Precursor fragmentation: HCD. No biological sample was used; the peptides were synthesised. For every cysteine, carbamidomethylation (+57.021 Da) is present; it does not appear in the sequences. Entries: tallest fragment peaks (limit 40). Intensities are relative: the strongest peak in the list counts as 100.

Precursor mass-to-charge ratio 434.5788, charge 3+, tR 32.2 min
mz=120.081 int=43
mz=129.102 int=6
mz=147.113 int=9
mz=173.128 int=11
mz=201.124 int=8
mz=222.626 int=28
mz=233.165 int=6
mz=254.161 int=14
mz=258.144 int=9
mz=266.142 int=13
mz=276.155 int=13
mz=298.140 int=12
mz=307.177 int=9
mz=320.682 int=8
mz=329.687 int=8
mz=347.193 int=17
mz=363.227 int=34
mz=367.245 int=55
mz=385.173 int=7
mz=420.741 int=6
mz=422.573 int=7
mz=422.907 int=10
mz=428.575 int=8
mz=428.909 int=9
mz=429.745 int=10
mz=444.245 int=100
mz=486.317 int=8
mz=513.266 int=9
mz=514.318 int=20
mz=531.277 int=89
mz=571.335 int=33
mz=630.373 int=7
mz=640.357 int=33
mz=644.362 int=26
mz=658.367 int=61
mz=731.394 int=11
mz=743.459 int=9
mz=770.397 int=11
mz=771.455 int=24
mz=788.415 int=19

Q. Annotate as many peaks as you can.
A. 120.081 [F immonium]; 129.102 [y1-H2O]; 147.113 [y1]; 173.128 [internal SL-CO]; 201.124 [internal SL]; 222.626 [y4(2+)]; 254.161 [b2]; 258.144 [y2-H2O]; 266.142 [y5(2+)]; 276.155 [y2]; 298.140 [internal PAE]; 320.682 [b6-H2O(2+)]; 329.687 [b6(2+)]; 347.193 [y3]; 367.245 [b3]; 385.173 [internal SPAE]; 420.741 [b8-H2O(2+)]; 428.575 [p-H2O(3+)]; 428.909 [p-H2O(3+) isotope]; 429.745 [b8(2+)]; 444.245 [y4]; 486.317 [a4]; 513.266 [y5-H2O]; 514.318 [b4]; 531.277 [y5]; 571.335 [b5]; 630.373 [a6]; 640.357 [b6-H2O]; 644.362 [y6]; 658.367 [b6]; 731.394 [y7]; 743.459 [a7]; 770.397 [y8-H2O]; 771.455 [b7]; 788.415 [y8]

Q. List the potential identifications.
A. RPLFGSLSPAEK (confident, 99%)

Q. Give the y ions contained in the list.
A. y1, y2, y3, y4, y5, y6, y7 and y8.

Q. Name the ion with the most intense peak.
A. Peak m/z 444.245 -> y4: the last 4 residues (PAEK), charge 1+.